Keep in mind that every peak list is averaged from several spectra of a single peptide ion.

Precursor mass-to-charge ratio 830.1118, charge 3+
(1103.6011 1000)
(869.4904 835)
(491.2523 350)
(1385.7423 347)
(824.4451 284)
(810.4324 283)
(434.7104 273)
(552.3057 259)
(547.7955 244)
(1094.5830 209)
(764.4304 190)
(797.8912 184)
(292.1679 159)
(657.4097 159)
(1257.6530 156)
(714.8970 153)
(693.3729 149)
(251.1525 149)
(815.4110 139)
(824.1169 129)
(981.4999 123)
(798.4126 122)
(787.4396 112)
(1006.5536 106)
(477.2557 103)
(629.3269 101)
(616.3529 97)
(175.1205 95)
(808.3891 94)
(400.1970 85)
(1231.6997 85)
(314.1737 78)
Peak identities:
y1 +R	175.1205
y6	657.4097
y8 +PD	869.4904
y9 +H	1006.5536
y10 +P	1103.6011
y10^2	552.3057
y11 +K	1231.6997
y11^2	616.3529
b3 +ERN	400.1970
b7^2	434.7104
b8 +I	981.4999
b8^2	491.2523
b9 +I	1094.5830
b9^2	547.7955
b10 +Y	1257.6530
b10^2	629.3269
b11 +K	1385.7423
b11^2	693.3729
b13^2 +PH	810.4324
prec-H2O^3	824.1169
prec-NH3^3	824.4451
int. YK	292.1679
Proposed sequence: ERNPHAYIIYKPHPDVLVGNR 98%
Modified residues: none
Residues whose order the peaks leave open: E1-N3, P4-Y7, P14-D15, V16-N20

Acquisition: Sample: Escherichia coli. Dissociation method: HCD.